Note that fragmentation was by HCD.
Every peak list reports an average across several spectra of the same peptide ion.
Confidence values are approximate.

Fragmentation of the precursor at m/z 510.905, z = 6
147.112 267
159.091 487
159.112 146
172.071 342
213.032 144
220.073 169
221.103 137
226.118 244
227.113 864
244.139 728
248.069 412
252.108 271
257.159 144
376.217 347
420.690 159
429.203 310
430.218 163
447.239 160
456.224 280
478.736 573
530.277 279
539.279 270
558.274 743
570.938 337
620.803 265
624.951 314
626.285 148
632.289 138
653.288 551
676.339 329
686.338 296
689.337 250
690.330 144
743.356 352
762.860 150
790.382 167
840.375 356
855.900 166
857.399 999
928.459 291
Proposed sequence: SRWQQGNVFSC[Carbamidomethyl]SVM[Oxidation]HEALHNHYTQK, 90%
Share of listed intensity explained: 84%
Cleavages seen: 16 of 24
Explained peaks:
y1	147.112
imm. W	159.091
GN internal	172.071
SC[Carbamidomethyl]-CO internal	220.073
y5^3+	226.118
b2-NH3	227.113
b2	244.139
SC[Carbamidomethyl] internal	248.069
HN internal	252.108
y2-H2O	257.159
y3	376.217
b7-NH3^2+	420.690
b7^2+	429.203
b3	430.218
b8^2+	478.736
a4	530.277
y4	539.279
b4	558.274
y14^3+	570.938
y10^2+	620.803
y16^3+	653.288
y5	676.339
b5	686.338
y11^2+	689.337
b6	743.356
y6	790.382
b7-NH3	840.375
y14^2+	855.900
b7	857.399